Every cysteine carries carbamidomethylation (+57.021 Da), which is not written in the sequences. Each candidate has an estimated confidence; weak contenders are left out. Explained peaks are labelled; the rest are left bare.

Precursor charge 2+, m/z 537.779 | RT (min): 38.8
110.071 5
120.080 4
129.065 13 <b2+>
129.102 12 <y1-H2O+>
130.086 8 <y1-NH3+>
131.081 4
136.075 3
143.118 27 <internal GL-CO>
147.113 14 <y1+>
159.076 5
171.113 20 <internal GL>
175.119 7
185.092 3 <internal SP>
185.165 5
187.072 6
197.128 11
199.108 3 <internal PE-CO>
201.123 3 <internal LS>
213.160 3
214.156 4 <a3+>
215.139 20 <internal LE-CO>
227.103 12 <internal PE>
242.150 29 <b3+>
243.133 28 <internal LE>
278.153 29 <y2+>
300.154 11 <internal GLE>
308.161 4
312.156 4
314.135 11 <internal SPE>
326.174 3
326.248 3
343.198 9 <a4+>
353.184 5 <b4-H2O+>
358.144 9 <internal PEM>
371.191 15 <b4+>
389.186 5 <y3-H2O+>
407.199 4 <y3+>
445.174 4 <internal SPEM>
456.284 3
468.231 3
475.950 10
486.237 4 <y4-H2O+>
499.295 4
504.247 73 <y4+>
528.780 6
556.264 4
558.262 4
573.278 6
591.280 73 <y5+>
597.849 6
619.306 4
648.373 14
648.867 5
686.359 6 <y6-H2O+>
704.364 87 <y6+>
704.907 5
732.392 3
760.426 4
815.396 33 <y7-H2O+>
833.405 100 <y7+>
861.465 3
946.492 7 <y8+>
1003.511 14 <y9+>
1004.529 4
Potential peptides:
  AGLELSPEMK | near certain
PTMs: none | Chemical formula: C46H79N11O16S | Matched intensity: 82% | Bond coverage: 9 of 9 | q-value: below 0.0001 | Residues whose order the peaks leave open: none

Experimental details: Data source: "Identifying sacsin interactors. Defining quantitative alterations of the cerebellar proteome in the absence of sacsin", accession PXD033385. Species in the dataset: Homo sapiens and Mus musculus. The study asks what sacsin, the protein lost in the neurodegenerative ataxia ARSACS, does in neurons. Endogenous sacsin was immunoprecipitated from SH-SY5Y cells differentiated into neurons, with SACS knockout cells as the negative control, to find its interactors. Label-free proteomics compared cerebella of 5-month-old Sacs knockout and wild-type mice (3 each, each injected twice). Conditions of this sample: strain: C57BL/6; material: cerebellum; genotype: wild type; extract: whole tissue lysate (8 M urea); method: Orbitrap Exploris 480. Digested with trypsin. Ion dissociation was performed by HCD.